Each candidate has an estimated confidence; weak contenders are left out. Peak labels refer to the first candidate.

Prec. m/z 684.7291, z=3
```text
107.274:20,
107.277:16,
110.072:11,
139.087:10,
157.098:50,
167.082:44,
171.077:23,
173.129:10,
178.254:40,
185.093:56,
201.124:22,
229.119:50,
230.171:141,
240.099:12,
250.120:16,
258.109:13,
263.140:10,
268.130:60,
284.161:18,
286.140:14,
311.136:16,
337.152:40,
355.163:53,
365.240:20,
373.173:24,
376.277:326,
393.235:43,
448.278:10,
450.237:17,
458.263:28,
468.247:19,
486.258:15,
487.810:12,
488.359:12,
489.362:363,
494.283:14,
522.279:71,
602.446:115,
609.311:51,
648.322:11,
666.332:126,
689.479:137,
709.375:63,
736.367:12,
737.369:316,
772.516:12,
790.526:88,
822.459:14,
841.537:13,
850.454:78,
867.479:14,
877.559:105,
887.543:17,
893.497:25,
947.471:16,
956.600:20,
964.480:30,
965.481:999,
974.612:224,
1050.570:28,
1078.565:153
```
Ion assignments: y1 +K[+229.1629] 376.277, y2 +I 489.362, y3 +L 602.446, y4 +S 689.479, y5 +T 790.526, y6 +S 877.559, y7 +P 974.612, y7^2 487.810, b1 +[+229.1629]-Y 393.235, b2 +E 522.279, b3 +S 609.311, b4 +G 666.332, b5 +A 737.369, b6 +L 850.454, b7 +D 965.481, b8 +I 1078.565, y5-H2O 772.516, y7-H2O 956.600, b4-H2O 648.322, b7-H2O 947.471, a1 365.240, a2 494.283, a5 709.375, a6 822.459, a8 1050.570, PS-CO internal 157.098, PS-H2O internal 167.082, SL-CO internal 173.129, PS internal 185.093, SL internal 201.124, LD internal 229.119, PST-H2O internal 268.130, PST internal 286.140, PSTS internal 373.173, PSTSL internal 486.258, tag ion 230.171
Putative peptide: [+229.1629]-YESGALDIPSTSLIK[+229.1629] - 0.99
Modifications: a TMT 6/10/11-plex tag on the N-terminus and a TMT 6/10/11-plex tag on K15
Formula: C87[13C]8H156N18[15N]2O29
Monoisotopic mass: 2051.1556 Da
Precursor error: +4.8 ppm
Bond coverage: 14 of 14
Order taken from the database: none

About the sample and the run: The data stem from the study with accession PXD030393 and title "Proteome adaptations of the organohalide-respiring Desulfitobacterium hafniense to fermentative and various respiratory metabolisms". Sample origin: Desulfitobacterium hafniense DCB-2. Recorded for this sample: strain: DCB-2; material: cells; extract: OFF-Gel peptide fraction; fraction: 02. The sample was digested using trypsin. Recorded with HCD fragmentation (instrument: Orbitrap Fusion Lumos).